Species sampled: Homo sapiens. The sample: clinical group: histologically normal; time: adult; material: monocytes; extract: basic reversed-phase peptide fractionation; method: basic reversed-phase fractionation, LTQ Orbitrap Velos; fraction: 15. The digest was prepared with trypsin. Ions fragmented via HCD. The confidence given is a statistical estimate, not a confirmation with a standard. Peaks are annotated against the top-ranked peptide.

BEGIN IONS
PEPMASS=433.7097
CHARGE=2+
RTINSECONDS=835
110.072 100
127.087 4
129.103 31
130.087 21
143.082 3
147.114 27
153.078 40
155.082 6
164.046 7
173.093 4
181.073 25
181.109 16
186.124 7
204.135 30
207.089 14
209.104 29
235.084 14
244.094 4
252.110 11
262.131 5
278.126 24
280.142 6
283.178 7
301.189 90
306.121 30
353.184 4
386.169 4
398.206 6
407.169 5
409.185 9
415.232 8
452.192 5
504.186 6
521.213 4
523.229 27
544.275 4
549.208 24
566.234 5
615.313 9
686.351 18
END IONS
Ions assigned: H immonium (110.07), internal PG-CO (127.09), y1-H2O (129.10), y1-NH3 (130.09), internal AA (143.08), y1 (147.11), a1 (153.08), internal PG (155.08), b1 (181.07), y2-H2O (186.12), y2 (204.14), internal EN (244.09), b2 (252.11), y3-H2O (283.18), y3 (301.19), internal AAEN (386.17), y4-NH3 (398.21), y4 (415.23), b4 (452.19), y5 (544.28), b5-NH3 (549.21), b5 (566.23), y6 (615.31), y7 (686.35)
Match: [Carbamyl]-HAAENPGK, 99%
Elemental formula: C35H55N13O13
Monoisotopic mass: 865.4042 Da
Explained intensity: 71%
Bonds covered: 7 of 7
Organism: Homo sapiens
Measured neutral mass: 865.405 Da